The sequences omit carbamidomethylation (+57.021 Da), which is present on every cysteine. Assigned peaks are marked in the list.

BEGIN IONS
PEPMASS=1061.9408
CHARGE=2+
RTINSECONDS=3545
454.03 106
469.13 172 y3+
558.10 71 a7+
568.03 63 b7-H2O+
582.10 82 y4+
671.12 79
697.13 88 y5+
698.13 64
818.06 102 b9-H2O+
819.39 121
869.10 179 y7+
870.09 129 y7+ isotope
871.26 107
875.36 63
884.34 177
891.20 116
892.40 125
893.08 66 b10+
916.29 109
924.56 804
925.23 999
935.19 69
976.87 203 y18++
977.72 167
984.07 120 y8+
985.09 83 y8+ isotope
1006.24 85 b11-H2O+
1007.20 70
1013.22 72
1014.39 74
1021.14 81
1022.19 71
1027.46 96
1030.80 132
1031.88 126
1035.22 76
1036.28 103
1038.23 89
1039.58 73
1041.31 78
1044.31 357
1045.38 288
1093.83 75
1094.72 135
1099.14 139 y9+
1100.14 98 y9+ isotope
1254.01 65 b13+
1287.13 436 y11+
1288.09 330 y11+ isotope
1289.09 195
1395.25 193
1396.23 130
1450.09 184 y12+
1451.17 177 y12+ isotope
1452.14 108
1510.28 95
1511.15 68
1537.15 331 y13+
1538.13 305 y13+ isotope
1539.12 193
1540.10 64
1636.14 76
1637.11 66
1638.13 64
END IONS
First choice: GIGDGSVSYGMDDGDDIYMR, confident, 98%
Modified residues: none | Formula: C87H131N23O35S2 | Precursor error: +2.4 ppm | Matched intensity: 36% | Bonds covered: 11 of 19 | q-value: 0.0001 | Neutral mass: 2121.867 Da

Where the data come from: The digest was prepared with trypsin. Dissociation method: CID. The fragment scans are low resolution (about ±0.5 m/z).